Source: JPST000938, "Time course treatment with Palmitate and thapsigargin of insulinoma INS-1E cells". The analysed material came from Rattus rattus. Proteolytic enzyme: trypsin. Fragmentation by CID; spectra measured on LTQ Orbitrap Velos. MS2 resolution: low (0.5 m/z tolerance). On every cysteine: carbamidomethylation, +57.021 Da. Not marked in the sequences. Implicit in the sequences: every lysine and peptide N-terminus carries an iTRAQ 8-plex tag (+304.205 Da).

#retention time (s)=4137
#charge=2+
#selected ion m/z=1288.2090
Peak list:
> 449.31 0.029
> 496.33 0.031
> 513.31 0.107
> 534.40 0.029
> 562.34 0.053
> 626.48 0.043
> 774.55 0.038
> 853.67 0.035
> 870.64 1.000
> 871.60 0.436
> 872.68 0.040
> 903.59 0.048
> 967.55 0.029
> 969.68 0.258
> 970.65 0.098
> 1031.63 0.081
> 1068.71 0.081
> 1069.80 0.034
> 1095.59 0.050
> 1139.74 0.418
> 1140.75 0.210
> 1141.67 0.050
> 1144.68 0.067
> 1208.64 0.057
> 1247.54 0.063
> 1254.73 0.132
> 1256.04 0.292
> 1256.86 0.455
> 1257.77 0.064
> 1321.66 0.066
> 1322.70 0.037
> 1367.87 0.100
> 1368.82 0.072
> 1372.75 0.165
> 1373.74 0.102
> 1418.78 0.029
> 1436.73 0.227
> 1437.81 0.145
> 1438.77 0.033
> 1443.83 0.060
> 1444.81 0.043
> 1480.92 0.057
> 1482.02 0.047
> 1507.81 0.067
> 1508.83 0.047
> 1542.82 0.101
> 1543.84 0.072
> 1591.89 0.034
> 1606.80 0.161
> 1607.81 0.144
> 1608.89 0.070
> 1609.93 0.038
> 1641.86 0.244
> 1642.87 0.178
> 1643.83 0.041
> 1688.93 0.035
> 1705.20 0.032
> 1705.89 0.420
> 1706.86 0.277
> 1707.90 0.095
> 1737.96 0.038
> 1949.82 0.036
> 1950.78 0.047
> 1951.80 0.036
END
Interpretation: SGIM(+15.99)EEQLLDAVVPFLPLQR
Probability correct: 0.99
Theoretical neutral mass: 2574.4034 Da; Precursor mass error: +0.0 ppm; Intensity explained: 66%; Bond coverage: 13 of 19; Precursor neutral mass: 2574.403 Da; Order taken from the database: S1-G2, M4-E5, P14-F15, P17-R20
Fragment matches: y_4 = 513.31 | y_5 = 626.48 | y_7 = 870.64 | y_8 = 969.68 | y_9 = 1068.71 | y_10 = 1139.74 | y_11 = 1254.73 | y_12 = 1367.87 | y_13 = 1480.92 | y_15 = 1737.96 | b_2 = 449.31 | b_3 = 562.34 | b_6 = 967.55 | b_7 = 1095.59 | b_8 = 1208.64 | b_9 = 1321.66 | b_10 = 1436.73 | b_11 = 1507.81 | b_12 = 1606.80 | b_13 = 1705.89 | y_4-NH3 = 496.33 | y_14-NH3 = 1591.89 | b_10-H2O = 1418.78 | b_13-NH3 = 1688.93 | a_3 = 534.40 | y_7 13C = 871.60 | y_8 13C = 970.65 | y_9 13C = 1069.80 | y_10 13C = 1140.75 | b_9 13C = 1322.70 | y_12 13C = 1368.82 | b_10 13C = 1437.81 | y_13 13C = 1482.02 | b_11 13C = 1508.83 | b_12 13C = 1607.81 | b_13 13C = 1706.86